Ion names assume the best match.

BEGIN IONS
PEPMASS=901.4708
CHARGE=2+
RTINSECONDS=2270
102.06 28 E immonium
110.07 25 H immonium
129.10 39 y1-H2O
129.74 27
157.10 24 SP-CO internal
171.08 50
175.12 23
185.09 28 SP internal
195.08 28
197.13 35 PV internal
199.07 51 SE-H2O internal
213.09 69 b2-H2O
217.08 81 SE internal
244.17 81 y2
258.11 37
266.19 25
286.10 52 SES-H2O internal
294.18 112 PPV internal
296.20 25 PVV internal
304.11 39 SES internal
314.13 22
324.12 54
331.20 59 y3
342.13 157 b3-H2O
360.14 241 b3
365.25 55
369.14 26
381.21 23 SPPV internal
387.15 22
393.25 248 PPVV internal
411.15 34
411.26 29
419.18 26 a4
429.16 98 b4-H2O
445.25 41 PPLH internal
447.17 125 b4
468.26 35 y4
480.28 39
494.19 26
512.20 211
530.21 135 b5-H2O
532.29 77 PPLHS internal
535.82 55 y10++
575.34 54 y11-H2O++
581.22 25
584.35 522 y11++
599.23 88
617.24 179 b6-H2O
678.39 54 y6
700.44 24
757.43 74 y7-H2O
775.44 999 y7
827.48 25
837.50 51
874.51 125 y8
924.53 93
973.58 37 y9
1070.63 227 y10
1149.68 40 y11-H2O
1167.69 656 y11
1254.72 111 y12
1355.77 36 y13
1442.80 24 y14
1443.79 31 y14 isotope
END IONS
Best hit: [+42.0106]-TSESTSPPVVPPLHSPK, 99%
Modifications: acetylation on the N-terminus
Precursor error: +0.7 ppm
Bonds covered: 12 of 16
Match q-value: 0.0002
Measured neutral mass: 1800.927 Da
Order not fixed by the main ion series: T1-E3, P12-L13, P16-K17

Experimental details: Sample from Homo sapiens. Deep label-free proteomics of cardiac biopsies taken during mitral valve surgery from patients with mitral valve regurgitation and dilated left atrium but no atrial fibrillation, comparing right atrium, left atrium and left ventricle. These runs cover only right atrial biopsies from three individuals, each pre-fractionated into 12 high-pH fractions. Conditions of this sample: material: right atrium biopsy; clinical group: mitral valve regurgitation; fraction: 11. Proteins were subjected to digestion with trypsin. Instrument: Q Exactive; fragmentation: HCD.